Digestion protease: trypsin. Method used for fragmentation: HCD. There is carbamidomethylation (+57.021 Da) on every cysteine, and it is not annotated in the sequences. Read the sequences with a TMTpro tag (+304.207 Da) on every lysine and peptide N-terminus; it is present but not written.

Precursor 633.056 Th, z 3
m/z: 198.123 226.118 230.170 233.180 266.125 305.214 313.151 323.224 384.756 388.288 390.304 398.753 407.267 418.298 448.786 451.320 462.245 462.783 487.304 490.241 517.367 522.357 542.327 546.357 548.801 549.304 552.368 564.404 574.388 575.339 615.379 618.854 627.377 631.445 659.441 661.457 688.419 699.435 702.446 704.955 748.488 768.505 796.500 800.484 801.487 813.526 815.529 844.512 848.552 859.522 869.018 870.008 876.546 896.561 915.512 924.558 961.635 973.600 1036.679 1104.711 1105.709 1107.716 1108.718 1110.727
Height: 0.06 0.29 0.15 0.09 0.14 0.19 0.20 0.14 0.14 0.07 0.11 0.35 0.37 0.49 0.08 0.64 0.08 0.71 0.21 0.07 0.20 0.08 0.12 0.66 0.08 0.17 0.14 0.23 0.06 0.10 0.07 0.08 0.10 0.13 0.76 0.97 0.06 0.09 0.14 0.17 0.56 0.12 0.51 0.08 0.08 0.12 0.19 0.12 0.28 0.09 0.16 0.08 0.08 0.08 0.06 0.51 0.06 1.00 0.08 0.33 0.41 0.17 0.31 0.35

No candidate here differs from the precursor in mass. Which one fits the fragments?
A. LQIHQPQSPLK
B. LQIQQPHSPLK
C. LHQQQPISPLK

LQIHQPQSPLK, choice A.

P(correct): 99%
Peaks accounted for: 198.123 -> QP-CO internal; 226.118 -> QP internal; 266.125 -> HQ internal; 305.214 -> whole tag; 313.151 -> PQS internal; 390.304 -> a1; 398.753 -> b4^2; 418.298 -> b1; 451.320 -> y1; 462.783 -> b5^2; 487.304 -> y6^2; 542.327 -> y7-H2O^2; 546.357 -> b2; 564.404 -> y2; 575.339 -> b7^2; 618.854 -> b8^2; 627.377 -> p-NH3^3; 631.445 -> a3; 659.441 -> b3; 661.457 -> y3; 748.488 -> y4; 768.505 -> a4; 796.500 -> b4; 859.522 -> y5-NH3; 876.546 -> y5; 896.561 -> a5; 924.558 -> b5; 973.600 -> y6